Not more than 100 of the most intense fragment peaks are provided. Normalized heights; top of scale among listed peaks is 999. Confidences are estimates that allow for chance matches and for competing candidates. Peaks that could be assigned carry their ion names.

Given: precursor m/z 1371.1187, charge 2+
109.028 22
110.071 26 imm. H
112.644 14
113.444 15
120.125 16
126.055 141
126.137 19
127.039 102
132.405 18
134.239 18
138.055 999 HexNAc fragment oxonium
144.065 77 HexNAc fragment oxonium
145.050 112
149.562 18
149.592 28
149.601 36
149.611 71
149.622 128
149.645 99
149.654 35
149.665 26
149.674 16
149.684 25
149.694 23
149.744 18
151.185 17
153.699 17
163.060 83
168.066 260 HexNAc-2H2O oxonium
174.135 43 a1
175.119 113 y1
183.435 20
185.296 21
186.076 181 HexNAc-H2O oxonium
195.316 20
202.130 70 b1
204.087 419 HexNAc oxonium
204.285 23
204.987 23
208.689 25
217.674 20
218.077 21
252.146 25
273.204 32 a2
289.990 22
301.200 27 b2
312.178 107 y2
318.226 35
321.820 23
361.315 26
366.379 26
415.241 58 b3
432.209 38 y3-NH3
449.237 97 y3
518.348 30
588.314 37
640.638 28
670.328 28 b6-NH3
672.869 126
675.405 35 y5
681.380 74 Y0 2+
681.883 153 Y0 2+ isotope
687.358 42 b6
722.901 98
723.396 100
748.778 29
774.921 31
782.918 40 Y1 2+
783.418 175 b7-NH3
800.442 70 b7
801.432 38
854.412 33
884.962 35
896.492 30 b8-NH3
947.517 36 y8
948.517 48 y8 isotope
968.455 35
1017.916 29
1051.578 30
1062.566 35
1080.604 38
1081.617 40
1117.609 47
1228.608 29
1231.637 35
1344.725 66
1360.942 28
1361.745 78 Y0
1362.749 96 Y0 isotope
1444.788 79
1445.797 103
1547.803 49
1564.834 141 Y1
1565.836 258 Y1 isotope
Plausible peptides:
1) (+144.10)-GVN(+1378.48)GSQLLHHR with an M+1 precursor (90%)
PTMs: an iTRAQ 4-plex tag on the N-terminus and an N-glycan of composition HexNAc2Hex6 on N3
Calculated mass: 2739.2203 Da
Matched intensity: 59%
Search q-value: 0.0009
Protein: Sperm-associated antigen 11B (Spag11b, Q3UW43)
Location: 47-57
Organism: Mus musculus

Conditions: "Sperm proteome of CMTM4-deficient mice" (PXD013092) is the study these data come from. The biological source of the sample is Mus musculus. Sample conditions: material: sperm; itraq mix: Cmtm4 knockout and wild type. Proteins were subjected to digestion with trypsin. Spectra from Q Exactive.